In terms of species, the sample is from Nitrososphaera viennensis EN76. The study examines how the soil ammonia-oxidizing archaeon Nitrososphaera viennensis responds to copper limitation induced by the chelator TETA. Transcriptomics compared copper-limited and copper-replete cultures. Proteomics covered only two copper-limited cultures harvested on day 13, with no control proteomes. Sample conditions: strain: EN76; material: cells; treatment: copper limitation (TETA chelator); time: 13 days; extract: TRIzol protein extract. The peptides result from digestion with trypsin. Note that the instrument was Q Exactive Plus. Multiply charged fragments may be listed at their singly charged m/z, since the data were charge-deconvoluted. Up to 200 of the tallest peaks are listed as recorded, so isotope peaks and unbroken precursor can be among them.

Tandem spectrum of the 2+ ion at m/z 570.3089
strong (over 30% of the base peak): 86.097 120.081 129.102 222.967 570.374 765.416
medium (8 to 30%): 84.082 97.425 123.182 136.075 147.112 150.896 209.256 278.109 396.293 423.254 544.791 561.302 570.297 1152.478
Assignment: QFVVNEIYK - 90%
PTMs: none
Chemical formula: C54H82N12O15
Share of listed intensity explained: 55%
Backbone bonds with an ion: 3 of 8
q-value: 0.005
Protein's organism: Nitrososphaera viennensis
Observed mass: 1138.603 Da
Residues whose order the peaks leave open: Q1-V3, V4-E6, I7-Y8
Peak identities:
ion	m/z
y1	147.112
y3	423.254
y6	765.416
y1-H2O	129.102
parent-H2O++	561.302
immonium K-NH3	84.082
immonium L/I	86.097
immonium F	120.081
immonium Y	136.075